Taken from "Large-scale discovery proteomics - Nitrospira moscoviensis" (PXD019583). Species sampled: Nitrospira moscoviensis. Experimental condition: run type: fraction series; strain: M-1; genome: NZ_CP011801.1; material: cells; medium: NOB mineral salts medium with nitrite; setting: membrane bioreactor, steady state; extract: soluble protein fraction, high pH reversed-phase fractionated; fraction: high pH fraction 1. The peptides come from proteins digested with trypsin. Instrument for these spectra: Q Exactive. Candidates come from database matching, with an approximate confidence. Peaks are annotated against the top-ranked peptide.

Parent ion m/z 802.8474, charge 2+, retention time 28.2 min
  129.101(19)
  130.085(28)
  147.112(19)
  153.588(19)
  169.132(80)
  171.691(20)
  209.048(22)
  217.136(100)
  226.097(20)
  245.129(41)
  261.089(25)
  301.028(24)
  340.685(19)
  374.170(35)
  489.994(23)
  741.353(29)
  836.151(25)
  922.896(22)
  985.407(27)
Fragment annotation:
y1-H2O	129.101
y1-NH3	130.085
y1	147.112
a2	217.136
b2	245.129
int. ME	261.089
b3	374.170
y6	741.353
y8	985.407
Possible peptides: {"LMEVM(ox)DEHDDVQK": "probable"}
Error: -3.5 ppm; Share of listed intensity explained: 54%